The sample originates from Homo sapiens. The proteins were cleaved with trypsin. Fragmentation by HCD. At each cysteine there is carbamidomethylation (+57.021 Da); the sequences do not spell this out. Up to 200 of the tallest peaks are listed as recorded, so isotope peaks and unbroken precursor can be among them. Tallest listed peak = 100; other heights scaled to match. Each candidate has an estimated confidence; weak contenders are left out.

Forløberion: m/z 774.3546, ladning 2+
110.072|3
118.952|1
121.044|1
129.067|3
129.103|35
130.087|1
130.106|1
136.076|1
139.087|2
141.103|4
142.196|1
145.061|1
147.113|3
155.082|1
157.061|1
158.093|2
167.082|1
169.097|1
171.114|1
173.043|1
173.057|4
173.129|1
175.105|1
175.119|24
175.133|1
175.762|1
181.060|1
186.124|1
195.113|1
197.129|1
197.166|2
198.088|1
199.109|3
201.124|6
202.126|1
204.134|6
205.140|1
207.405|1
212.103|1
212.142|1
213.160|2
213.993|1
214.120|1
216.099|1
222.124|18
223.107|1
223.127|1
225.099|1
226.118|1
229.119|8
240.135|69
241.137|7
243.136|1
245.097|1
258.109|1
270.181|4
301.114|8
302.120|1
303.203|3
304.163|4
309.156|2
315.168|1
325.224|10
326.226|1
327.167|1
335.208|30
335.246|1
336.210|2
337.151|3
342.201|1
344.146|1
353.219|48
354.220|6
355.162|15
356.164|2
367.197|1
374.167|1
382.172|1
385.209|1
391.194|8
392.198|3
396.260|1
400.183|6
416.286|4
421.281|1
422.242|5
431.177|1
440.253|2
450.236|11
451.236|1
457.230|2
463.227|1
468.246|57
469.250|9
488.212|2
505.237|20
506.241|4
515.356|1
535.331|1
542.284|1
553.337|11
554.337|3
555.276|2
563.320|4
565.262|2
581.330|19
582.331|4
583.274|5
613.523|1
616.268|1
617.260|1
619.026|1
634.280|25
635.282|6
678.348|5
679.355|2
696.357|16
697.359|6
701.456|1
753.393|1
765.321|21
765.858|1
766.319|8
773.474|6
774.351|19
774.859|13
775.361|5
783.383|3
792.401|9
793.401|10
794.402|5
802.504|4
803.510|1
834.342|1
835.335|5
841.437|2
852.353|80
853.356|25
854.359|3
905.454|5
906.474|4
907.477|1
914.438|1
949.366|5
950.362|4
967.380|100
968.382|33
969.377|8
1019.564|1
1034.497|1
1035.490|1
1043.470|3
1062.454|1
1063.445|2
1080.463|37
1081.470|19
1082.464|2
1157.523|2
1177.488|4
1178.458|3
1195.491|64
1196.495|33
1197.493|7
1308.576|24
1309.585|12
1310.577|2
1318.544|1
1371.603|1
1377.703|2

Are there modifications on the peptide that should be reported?
Yes (cyclisation to pyroglutamate on the N-terminus).

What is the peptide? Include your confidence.
1) (-17.03)-QKIDLDSMENSER (prob. 99%)

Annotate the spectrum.
- 158.093: y1-NH3
- 175.119: y1
- 201.124: internal ID-CO
- 202.126: internal ID-CO isotope
- 212.142: a2
- 222.124: b2-H2O
- 223.107: b2-NH3
- 223.127: b2-H2O isotope
- 229.119: internal ID
- 240.135: b2
- 241.137: b2 isotope
- 304.163: y2
- 325.224: a3
- 326.226: a3 isotope
- 335.208: b3-H2O
- 336.210: b3-H2O isotope
- 342.201: internal IDL
- 344.146: internal DLD
- 353.219: b3
- 354.220: b3 isotope
- 374.167: y3-NH3
- 391.194: y3
- 392.198: y3 isotope
- 431.177: internal DLDS
- 440.253: a4
- 450.236: b4-H2O
- 451.236: b4-H2O isotope
- 457.230: internal IDLD
- 468.246: b4
- 469.250: b4 isotope
- 488.212: y4-NH3
- 505.237: y4
- 506.241: y4 isotope
- 553.337: a5
- 554.337: a5 isotope
- 563.320: b5-H2O
- 581.330: b5
- 582.331: b5 isotope
- 616.268: y5-H2O
- 617.260: y5-NH3
- 634.280: y5
- 635.282: y5 isotope
- 678.348: b6-H2O
- 679.355: b6-H2O isotope
- 696.357: b6
- 697.359: b6 isotope
- 765.321: y6
- 766.319: y6 isotope
- 774.351: precursor 2+
- 774.859: precursor 2+ isotope
- 775.361: precursor 2+ 2nd isotope
- 783.383: b7
- 834.342: y7-H2O
- 852.353: y7
- 853.356: y7 isotope
- 854.359: y7 2nd isotope
- 914.438: b8
- 949.366: y8-H2O
- 950.362: y8-H2O isotope
- 967.380: y8
- 968.382: y8 isotope
- 969.377: y8 2nd isotope
- 1043.470: b9
- 1062.454: y9-H2O
- 1063.445: y9-NH3
- 1080.463: y9
- 1081.470: y9 isotope
- 1082.464: y9 2nd isotope
- 1157.523: b10
- 1177.488: y10-H2O
- 1178.458: y10-NH3
- 1195.491: y10
- 1196.495: y10 isotope
- 1197.493: y10 2nd isotope
- 1308.576: y11
- 1309.585: y11 isotope
- 1310.577: y11 2nd isotope

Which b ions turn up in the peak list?
b2, b3, b4, b5, b6, b7, b8, b9 and b10.

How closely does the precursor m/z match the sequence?
A theoretical m/z of 774.3539 puts the error at +0.8 ppm.

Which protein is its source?
Centromere protein H (CENPH, Q9H3R5), residues 182 to 194.

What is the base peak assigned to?
m/z 967.380: y8, the last 8 residues (DSMENSER), charge 1+.